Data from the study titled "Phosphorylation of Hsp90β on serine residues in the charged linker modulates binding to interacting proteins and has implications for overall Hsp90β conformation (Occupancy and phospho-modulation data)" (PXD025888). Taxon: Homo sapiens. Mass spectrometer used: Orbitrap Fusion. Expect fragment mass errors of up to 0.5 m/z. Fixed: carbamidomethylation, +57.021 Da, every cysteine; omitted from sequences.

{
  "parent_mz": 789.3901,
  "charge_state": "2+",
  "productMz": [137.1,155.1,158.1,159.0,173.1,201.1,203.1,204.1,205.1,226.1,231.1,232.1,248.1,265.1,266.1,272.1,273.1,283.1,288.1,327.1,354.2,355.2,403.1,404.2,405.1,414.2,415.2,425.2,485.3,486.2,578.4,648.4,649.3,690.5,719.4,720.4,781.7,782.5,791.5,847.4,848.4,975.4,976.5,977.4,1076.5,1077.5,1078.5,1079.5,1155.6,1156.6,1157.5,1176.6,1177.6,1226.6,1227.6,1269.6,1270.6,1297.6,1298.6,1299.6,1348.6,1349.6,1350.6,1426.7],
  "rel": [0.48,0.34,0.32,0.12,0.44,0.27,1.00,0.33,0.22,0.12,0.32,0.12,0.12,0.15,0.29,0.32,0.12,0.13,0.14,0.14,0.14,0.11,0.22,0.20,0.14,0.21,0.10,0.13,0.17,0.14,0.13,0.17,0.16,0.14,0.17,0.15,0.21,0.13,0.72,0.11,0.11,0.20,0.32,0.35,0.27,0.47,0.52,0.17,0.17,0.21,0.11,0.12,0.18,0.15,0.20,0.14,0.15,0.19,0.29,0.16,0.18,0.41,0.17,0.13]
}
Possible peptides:
1. MVGDVTGAQAYASTAK[Label:13C(6)15N(2)], 99%
Mods: a heavy SILAC label on K16; Molecular formula: C60[13C]6H108N16[15N]2O24S; Theoretical neutral mass: 1576.7647 Da; Error: +0.6 ppm; Cleavages seen: 13 of 15; Measured neutral mass: 1576.766 Da; Residues whose order the peaks leave open: M1-V2, G7-A8
Fragment ions:
137.1 → y1-H2O
155.1 → y1
203.1 → a2
226.1 → y2
231.1 → b2
288.1 → b3
327.1 → y3
403.1 → b4
414.2 → y4
485.3 → y5
648.4 → y6
719.4 → y7
847.4 → y8
975.4 → y10
1076.5 → y11